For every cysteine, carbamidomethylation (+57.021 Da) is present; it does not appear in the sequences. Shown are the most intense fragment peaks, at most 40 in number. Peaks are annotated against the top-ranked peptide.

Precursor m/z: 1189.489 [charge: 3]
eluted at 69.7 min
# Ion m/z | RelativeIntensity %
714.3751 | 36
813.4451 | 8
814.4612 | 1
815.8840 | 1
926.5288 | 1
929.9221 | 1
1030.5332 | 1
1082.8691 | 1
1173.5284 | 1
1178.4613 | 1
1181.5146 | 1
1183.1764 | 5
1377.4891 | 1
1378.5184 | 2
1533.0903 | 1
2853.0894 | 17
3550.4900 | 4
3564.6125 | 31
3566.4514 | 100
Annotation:
y6 714.3751
y7 813.4451
y8 926.5288
y15++ 929.9221
b26 2853.0894
precursor 3566.4514
Matches:
1. DGKGDACDEDADSDGISNDQDNCWLVPNIDQK: 60%
Neutral mass: 3565.445 Da

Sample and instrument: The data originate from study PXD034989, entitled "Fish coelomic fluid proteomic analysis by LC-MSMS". The protease here was trypsin. MS/MS acquired on timsTOF Pro.